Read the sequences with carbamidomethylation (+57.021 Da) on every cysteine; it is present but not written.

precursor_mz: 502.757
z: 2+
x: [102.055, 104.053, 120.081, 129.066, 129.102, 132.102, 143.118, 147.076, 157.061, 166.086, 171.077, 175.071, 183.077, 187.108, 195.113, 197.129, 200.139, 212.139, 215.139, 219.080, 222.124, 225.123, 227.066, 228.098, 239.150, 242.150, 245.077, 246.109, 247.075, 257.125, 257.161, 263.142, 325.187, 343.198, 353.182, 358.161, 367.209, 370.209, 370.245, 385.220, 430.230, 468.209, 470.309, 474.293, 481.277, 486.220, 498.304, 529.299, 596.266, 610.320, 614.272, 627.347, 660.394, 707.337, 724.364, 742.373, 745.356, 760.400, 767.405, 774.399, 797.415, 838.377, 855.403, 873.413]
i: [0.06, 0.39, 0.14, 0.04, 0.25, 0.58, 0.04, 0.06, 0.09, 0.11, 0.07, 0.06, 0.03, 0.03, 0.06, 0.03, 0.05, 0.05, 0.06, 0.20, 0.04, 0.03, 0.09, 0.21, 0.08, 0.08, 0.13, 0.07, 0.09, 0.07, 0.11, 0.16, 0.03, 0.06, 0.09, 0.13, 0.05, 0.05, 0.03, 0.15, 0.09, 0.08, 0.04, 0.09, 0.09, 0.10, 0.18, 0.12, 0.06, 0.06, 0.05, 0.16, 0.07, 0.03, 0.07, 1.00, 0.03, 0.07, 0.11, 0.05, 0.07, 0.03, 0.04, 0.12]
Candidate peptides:
1. KQQLEDML (0.99)
Modifications: none
Intensity explained: 61%
Bond coverage: 6 of 7
Protein's organism: Caenorhabditis elegans
Peptide ends: one end was not made by the enzyme
Order taken from the database: K1-Q2
Annotation: y1 132.102, y2 263.142, b2 257.161, b3 385.220, b4 498.304, b5 627.347, b6 742.373, b7 873.413, b2-18 239.150, b3-18 367.209, b4-17 481.277, b5-17 610.320, b6-18 724.364, b7-18 855.403, a4 470.309, internal DM-28 219.080, internal ED-18 227.066, internal QL 242.150, internal ED 245.077, internal DM 247.075, internal QQ 257.125, internal LED 358.161, internal QQL 370.209, internal QLED 486.220, Imm-E 102.055, Imm-M 104.053

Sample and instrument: Origin (species): Caenorhabditis elegans. Experimental condition: strain: syp-4::ha(ie29); gfp::cosa-1(meIs8); genotype: HA-tagged SYP-4, GFP-tagged COSA-1; material: meiotic nuclei from germline; time: young adult (48 hours after L1); medium: peptone-enriched nematode growth medium with E. coli OP50; treatment: bait: anti-HA antibody (SYP-4::HA); extract: anti-HA immunoprecipitation, in-gel digestion. Digestion of the proteins employed chymotrypsin.